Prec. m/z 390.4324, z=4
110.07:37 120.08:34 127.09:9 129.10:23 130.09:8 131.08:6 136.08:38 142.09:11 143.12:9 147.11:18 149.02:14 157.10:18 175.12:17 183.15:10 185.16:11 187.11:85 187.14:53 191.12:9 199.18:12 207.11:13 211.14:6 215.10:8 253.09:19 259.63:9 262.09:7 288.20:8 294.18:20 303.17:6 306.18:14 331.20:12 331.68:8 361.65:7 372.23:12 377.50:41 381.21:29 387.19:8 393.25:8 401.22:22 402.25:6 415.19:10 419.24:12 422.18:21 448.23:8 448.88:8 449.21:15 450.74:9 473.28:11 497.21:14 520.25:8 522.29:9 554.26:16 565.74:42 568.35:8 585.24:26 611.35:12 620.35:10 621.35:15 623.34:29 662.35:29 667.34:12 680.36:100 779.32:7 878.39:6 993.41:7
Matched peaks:
110.07: imm. H
136.08: imm. Y
175.12: y1
187.11: a2
215.10: b2
361.65: y5++
377.50: y9+++
415.19: y10+++
422.18: y3
448.88: y11+++
497.21: y8++
565.74: y9++
585.24: y4
779.32: y6
878.39: y7
993.41: y8
Best hit: DVTIHDVGHYSC(+57.02)R, very strong
Modified residues: carbamidomethylation on C12 | Molecular formula: C65H99N21O22S | Calculated monoisotopic mass: 1557.6994 Da | Matched intensity: 33% | Backbone bonds with an ion: 10 of 12 | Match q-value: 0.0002
Probable second peptide in the scan: VGTEVFK (2+, m/z 390.22): y1 147.11, b2 157.10, y2 294.18, b4 387.19, y3 393.25, y4 522.29, y5 623.34, y6 680.36

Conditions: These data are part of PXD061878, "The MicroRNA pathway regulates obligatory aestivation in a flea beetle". The origin of the sample is Psylliodes chrysocephalus. Whole bodies of four females pooled, urea/thiourea extraction, chloroform/methanol precipitation, trypsin digestion in RapiGest, C18 StageTip cleanup; nano-LC reversed phase on Q Exactive HF, data-dependent top-10 HCD, label-free quantification in MaxQuant. Sample details: material: whole body, adult females (pool of 4). Proteolytic enzyme: trypsin. The data were collected using HCD fragmentation.